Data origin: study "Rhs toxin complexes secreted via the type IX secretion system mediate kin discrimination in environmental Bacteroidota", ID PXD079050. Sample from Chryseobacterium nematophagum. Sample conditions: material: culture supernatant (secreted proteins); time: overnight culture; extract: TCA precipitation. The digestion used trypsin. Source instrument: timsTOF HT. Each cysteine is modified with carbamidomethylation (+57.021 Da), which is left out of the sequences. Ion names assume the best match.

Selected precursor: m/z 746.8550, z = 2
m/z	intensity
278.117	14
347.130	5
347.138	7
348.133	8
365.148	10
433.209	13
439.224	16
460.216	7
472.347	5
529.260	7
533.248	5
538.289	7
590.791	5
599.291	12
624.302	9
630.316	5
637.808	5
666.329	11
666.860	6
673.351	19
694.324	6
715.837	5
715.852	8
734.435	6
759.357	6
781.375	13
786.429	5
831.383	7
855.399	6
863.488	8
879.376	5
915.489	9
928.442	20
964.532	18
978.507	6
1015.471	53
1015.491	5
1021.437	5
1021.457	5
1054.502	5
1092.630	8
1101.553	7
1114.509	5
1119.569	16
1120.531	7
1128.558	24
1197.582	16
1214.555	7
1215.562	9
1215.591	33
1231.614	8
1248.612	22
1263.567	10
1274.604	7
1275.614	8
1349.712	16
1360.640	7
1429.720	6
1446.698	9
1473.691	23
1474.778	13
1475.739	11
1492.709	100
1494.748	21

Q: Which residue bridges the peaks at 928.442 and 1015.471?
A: The interval measures 87.029 and matches serine (S), residue mass 87.032.

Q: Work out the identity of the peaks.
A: 439.224 = y3, 538.289 = y4, 781.375 = y6, 928.442 = y7, 1015.471 = y8, 1128.558 = y9, 1215.591 = y10, 278.117 = b2, 365.148 = b3, 1054.502 = b9, 1197.582 = y10-H2O, 599.291 = y10-H2O++, 347.138 = b3-H2O, 460.216 = b4-H2O, 694.324 = b6-H2O, 1492.709 = parent

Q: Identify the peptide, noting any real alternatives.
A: YNSLSFNEVYEK, 99%

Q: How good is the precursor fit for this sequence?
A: The deviation from the calculated m/z of 746.8514 is +4.9 ppm.

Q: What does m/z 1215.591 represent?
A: mz=1215.591; ion=y10; description=the last 10 residues (SLSFNEVYEK), charge 1+

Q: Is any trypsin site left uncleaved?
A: No missed cleavages.